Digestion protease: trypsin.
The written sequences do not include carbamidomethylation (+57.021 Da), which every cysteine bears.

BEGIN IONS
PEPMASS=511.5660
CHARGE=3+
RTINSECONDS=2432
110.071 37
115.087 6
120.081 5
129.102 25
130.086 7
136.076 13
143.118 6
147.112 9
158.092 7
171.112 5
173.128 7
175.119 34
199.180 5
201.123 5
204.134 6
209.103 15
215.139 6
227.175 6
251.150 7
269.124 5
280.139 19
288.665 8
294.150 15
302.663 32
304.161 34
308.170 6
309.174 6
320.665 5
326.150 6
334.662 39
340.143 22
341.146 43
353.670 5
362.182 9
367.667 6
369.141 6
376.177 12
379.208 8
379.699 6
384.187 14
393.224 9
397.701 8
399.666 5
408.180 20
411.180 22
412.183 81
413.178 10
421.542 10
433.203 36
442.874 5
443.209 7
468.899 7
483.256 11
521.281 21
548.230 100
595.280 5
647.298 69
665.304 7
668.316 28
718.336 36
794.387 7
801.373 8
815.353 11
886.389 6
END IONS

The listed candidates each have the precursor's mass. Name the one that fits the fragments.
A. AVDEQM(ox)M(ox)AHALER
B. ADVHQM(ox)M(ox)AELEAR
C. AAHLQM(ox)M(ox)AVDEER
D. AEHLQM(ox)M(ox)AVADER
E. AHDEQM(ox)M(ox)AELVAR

AAHLQM(ox)M(ox)AVDEER (C).

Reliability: confident
Ions assigned: immonium H (110.071) | a2 (115.087) | int AV-CO (143.118) | y1-NH3 (158.092) | int AV (171.112) | y1 (175.119) | int AH (209.103) | int HL (251.150) | b3 (280.139) | y2 (304.161) | b6-NH3++ (326.150) | b6++ (334.662) | int HLQ (379.208) | b4 (393.224) | b7-NH3++ (399.666) | b7++ (408.180) | y3 (433.203) | b5 (521.281) | y4 (548.230) | y5 (647.298) | b6 (668.316) | y6 (718.336) | y7-CH4SO (801.373) | b7 (815.353) | b8 (886.389)